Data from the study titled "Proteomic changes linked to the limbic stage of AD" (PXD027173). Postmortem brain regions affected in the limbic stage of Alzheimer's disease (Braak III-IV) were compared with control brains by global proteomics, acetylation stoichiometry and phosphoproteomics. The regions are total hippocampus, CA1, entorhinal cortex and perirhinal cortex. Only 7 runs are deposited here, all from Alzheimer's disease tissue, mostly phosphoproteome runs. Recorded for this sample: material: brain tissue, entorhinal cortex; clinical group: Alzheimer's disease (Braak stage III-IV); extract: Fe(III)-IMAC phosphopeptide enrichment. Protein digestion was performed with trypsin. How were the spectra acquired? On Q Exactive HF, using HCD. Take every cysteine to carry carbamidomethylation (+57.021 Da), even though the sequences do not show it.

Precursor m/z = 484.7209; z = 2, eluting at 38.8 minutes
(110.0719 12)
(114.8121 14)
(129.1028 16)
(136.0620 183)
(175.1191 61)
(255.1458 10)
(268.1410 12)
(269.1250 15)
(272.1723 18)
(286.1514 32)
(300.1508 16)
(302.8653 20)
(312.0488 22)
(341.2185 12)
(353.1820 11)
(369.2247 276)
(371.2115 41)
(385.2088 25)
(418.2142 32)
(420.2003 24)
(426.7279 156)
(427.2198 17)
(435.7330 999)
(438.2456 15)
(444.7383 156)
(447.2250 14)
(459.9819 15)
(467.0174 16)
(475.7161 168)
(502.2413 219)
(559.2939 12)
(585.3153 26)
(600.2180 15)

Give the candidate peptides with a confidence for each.
#1 ERFS(+79.97)PPR [secure, 99%]

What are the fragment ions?
y1 at 175.1191 | y2-NH3 at 255.1458 | b2-H2O at 268.1410 | b2-NH3 at 269.1250 | y2 at 272.1723 | b2 at 286.1514 | b5-H3PO4++ at 300.1508 | y3 at 369.2247 | y6-H3PO4++ at 371.2115 | y6++ at 420.2003 | precursor-H3PO4++ at 435.7330 | y4-H3PO4 at 438.2456 | precursor-H2O++ at 475.7161 | b4-H3PO4 at 502.2413 | y5-H3PO4 at 585.3153 | b4 at 600.2180

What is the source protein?
Serrate RNA effector molecule homolog (SRRT, Q9BXP5), residues 64 to 70.

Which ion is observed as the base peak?
m/z 435.7330 is assigned as precursor-H3PO4++, that is, the whole peptide after loss of phosphoric acid.